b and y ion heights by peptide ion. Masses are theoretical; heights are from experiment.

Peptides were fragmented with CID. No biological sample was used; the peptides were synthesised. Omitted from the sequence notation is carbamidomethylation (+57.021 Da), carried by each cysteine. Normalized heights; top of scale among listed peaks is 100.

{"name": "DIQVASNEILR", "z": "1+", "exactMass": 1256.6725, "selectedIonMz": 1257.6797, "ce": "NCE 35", "mz_array": [357.18, 401.29, 456.25, 527.28, 530.33, 614.31, 644.37, 728.36, 731.40, 802.44, 857.40, 901.51, 970.48, 1029.57, 1083.57, 1142.65], "intensity_array": [1, 2, 2, 2, 1, 1, 5, 1, 2, 3, 6, 3, 2, 3, 2, 100], "ann": ["b3", "y3", "b4", "b5", "y4", "b6", "y5", "b7", "y6", "y7", "b8", "y8", "b9", "y9", "b10", "y10"]}

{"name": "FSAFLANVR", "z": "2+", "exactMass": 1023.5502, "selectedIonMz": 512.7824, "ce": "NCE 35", "mz_array": [175.12, 230.14, 235.11, 274.19, 286.68, 306.14, 360.21, 388.23, 395.73, 439.25, 453.21, 459.27, 566.30, 572.35, 637.33, 719.42, 751.38, 790.46, 850.45, 877.49], "intensity_array": [7, 1, 19, 8, 2, 12, 2, 30, 8, 3, 22, 100, 31, 91, 11, 57, 2, 54, 3, 9], "ann": ["y1", "y4++", "b2", "y2", "y5++", "b3", "y6++", "y3", "y7++", "y8++", "b4", "y4", "b5", "y5", "b6", "y6", "b7", "y7", "b8", "y8"]}

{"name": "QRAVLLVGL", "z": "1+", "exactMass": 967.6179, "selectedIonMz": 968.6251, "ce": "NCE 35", "mz_array": [285.17, 356.20, 455.27, 568.36, 681.44, 780.51, 837.53, 840.57], "intensity_array": [4, 4, 4, 9, 12, 11, 100, 6], "ann": ["b2", "b3", "b4", "b5", "b6", "b7", "b8", "y8"]}